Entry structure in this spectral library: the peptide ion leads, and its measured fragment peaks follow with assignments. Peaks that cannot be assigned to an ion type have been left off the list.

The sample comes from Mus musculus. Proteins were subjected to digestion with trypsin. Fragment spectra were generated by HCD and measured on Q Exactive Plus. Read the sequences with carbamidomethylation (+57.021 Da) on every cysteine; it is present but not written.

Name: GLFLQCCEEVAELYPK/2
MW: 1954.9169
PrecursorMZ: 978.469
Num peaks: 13
136.0756 60 Y immonium
143.1174 31 a2
147.1124 57 y1
171.1121 29 b2
244.1651 100 y2
318.1806 93 b3
407.2303 43 y3
720.3850 36 y6
969.4694 12 parent-18^2
1077.5422 22 y9
1237.5835 37 y10
1397.6045 49 y11
1525.6808 24 y12
Assignment confidence: 0.99

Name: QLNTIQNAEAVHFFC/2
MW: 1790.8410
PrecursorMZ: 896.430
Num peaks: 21
179.0480 37 y1
214.1544 60 a2
224.1384 20 b2-18
225.1229 38 b2-17
242.1493 43 b2
326.1149 19 y2
339.1652 35 b3-17
356.1904 23 b3
439.2297 36 b4-18
440.2145 54 b4-17
457.2401 21 b4
473.1827 21 y3
610.2416 100 y4
651.3329 20 b12-18^2
709.3073 20 y5
909.3855 20 y7
1094.4772 35 y9
1164.6102 24 b11-18
1204.5101 19 y10-18
1205.5018 47 y10-17
1222.5310 35 y10
Assignment confidence: 0.99

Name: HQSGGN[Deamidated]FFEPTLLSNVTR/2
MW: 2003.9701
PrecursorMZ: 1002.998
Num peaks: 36
175.1190 29 y1
187.1443 28 int. TL-28
215.1383 11 int. TL
216.0973 7 int. QS
248.1138 14 b2-18
249.0982 60 b2-17
266.1250 100 b2
276.1658 7 y2
353.1557 8 b3
375.2350 9 y3
467.1991 9 b5
564.2155 7 b6-18
576.3130 15 y5
582.2275 39 b6
689.4013 14 y6
729.2924 11 b7
802.4758 7 y7
876.3681 7 b8
925.4485 8 y17-18^2
983.5445 7 y9-17
993.9839 16 parent-18^2
994.4911 26 parent-17^2
1000.5800 88 y9
1005.4047 22 b9
1129.6224 25 y10
1276.6896 28 y11
1277.6921 30 y11 M+1
1423.7589 75 y12
1520.7567 7 y13-18
1538.7964 14 y13
1595.8234 15 y14
1652.8357 26 y15
1721.8358 9 y16-18
1722.8552 12 y16-17
1739.8607 97 y16
1850.8838 9 y17-17
Assignment confidence: 0.99